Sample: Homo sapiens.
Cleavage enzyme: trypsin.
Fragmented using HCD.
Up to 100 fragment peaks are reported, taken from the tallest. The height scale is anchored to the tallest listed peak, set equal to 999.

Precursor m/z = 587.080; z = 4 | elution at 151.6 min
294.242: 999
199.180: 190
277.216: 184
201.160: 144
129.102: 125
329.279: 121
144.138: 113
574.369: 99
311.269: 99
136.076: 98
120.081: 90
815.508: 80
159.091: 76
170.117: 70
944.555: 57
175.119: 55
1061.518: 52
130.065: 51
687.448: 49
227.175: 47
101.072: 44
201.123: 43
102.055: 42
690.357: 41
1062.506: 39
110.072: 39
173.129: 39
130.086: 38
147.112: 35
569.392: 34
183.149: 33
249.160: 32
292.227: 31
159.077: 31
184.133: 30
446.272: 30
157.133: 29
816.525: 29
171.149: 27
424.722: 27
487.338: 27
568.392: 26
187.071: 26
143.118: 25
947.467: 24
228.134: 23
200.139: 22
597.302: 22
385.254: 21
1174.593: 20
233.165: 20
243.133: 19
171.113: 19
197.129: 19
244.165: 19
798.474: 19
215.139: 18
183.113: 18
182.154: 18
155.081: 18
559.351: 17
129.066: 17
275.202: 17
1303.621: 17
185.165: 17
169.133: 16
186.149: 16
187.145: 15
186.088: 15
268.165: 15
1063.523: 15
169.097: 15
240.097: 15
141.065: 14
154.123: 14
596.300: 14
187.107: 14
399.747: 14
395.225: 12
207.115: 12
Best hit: IIYIREQWAN(deam)LEQLSAIRK
Probability correct: 0.55
Not ruled out: IIYIREQ(deam)WANLEQLSAIRK [0.35]
Protein match: Spectrin beta chain, non-erythrocytic 1 (SPTBN1, Q01082)
Organism: Homo sapiens
Matched peaks under the best match:
101.072: imm(Q)
102.055: imm(E)
129.102: y1-H2O
130.086: y1-NH3
136.076: imm(Y)
147.112: y1
159.091: imm(W)
199.180: a2
200.139: y3-NH3++
227.175: b2
399.747: y7-NH3++
487.338: y4
574.369: y5
687.448: y6
798.474: y7-NH3
815.508: y7
944.555: y8